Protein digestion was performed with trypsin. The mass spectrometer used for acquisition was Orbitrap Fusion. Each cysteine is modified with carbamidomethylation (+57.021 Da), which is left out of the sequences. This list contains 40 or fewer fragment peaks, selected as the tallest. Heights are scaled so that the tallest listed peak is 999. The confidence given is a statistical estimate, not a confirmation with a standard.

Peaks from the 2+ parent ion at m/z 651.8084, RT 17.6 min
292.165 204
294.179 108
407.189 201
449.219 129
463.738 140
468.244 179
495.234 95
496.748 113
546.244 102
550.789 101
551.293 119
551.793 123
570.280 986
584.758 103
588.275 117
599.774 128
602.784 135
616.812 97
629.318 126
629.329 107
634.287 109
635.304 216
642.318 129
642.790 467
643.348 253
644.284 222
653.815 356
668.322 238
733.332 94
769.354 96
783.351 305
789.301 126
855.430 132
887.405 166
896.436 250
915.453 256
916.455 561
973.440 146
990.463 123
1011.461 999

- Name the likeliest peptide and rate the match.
  YKDIDAESSFK (confidence 90%)

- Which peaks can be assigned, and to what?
  y2 (294.179), y4 (468.244), y6 (668.322), y7 (783.351), y8 (896.436), y9 (1011.461), y10++ (570.280), b2 (292.165), b3 (407.189), b5 (635.304)